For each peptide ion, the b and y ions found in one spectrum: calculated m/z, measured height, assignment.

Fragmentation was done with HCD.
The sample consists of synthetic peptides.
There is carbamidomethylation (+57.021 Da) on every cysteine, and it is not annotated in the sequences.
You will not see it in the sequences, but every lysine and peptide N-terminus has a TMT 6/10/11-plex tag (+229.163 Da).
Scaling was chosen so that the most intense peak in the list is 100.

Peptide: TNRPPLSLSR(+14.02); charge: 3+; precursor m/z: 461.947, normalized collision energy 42
189.135 Th / 100 = y1
276.167 Th / 16 = y2
301.185 Th / 29 = b3^2+
331.218 Th / 56 = b1
343.713 Th / 15 = y6^2+
349.711 Th / 8 = b4^2+
389.251 Th / 13 = y3
392.240 Th / 27 = y7^2+
398.237 Th / 2 = b5^2+
445.261 Th / 39 = b2
454.779 Th / 7 = b6^2+
470.290 Th / 4 = y8^2+
476.283 Th / 71 = y4
498.295 Th / 22 = b7^2+
527.312 Th / 5 = y9^2+
554.837 Th / 4 = b8^2+
589.367 Th / 28 = y5
598.353 Th / 4 = b9^2+
601.362 Th / 3 = b3
686.420 Th / 53 = y6
783.472 Th / 52 = y7
795.467 Th / 1 = b5
908.552 Th / 1 = b6
995.584 Th / 3 = b7

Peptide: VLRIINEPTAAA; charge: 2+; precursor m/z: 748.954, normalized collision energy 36
161.092 Th / 19 = y2
232.129 Th / 6 = y3
329.239 Th / 14 = b1
333.177 Th / 2 = y4
430.230 Th / 18 = y5
442.323 Th / 4 = b2
469.821 Th / 17 = b6^2+
534.342 Th / 73 = b7^2+
582.869 Th / 44 = b8^2+
598.424 Th / 5 = b3
633.393 Th / 100 = b9^2+
668.911 Th / 92 = b10^2+
704.430 Th / 48 = b11^2+
711.508 Th / 2 = b4
824.592 Th / 3 = b5
938.635 Th / 6 = b6
1055.584 Th / 1 = y10
1067.677 Th / 15 = b7
1168.668 Th / 5 = y11
1265.778 Th / 4 = b9
1336.815 Th / 2 = b10

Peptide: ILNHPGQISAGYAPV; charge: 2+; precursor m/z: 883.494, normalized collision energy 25
215.139 Th / 17 = y2
286.176 Th / 4 = y3
495.290 Th / 2 = b7^2+
551.832 Th / 6 = b8^2+
570.381 Th / 2 = b3
595.348 Th / 3 = b9^2+
630.867 Th / 7 = b10^2+
659.377 Th / 15 = b11^2+
707.440 Th / 10 = b4
740.909 Th / 37 = b12^2+
776.428 Th / 100 = b13^2+
777.414 Th / 1 = y8
824.954 Th / 2 = b14^2+
989.573 Th / 1 = b7
1059.547 Th / 2 = y11
1102.657 Th / 2 = b8
1260.726 Th / 1 = b10
1480.811 Th / 2 = b12
1551.848 Th / 6 = b13

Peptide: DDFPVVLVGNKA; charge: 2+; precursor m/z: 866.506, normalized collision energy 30
345.197 Th / 19 = b1
447.313 Th / 9 = y2
460.224 Th / 100 = b2
561.356 Th / 7 = y3
563.363 Th / 1 = y9^2+
607.292 Th / 49 = b3
618.377 Th / 39 = y4
704.345 Th / 6 = b4
717.446 Th / 20 = y5
803.414 Th / 18 = b5
821.982 Th / 21 = b11^2+
830.530 Th / 26 = y6
902.482 Th / 21 = b6
929.598 Th / 13 = y7
1015.566 Th / 15 = b7
1028.667 Th / 3 = y8
1114.635 Th / 12 = b8
1125.719 Th / 29 = y9
1171.656 Th / 2 = b9
1272.788 Th / 18 = y10
1285.699 Th / 1 = b10
1387.815 Th / 3 = y11

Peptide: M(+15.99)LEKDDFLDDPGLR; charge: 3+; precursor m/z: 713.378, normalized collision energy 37
175.119 Th / 9 = y1
377.206 Th / 1 = b1
442.277 Th / 100 = y4
546.312 Th / 1 = b5^2+
557.304 Th / 3 = y5
603.826 Th / 4 = b6^2+
760.401 Th / 2 = y11^2+
791.415 Th / 1 = b9^2+
848.929 Th / 7 = b10^2+
932.484 Th / 3 = y8
1047.510 Th / 1 = y9

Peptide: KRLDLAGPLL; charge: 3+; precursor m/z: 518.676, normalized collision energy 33
132.102 Th / 13 = y1
342.239 Th / 2 = y3
399.260 Th / 1 = y4
486.324 Th / 9 = b4^2+
542.866 Th / 2 = b5^2+
578.384 Th / 6 = b6^2+
606.895 Th / 100 = b7^2+
655.421 Th / 6 = b8^2+
711.964 Th / 24 = b9^2+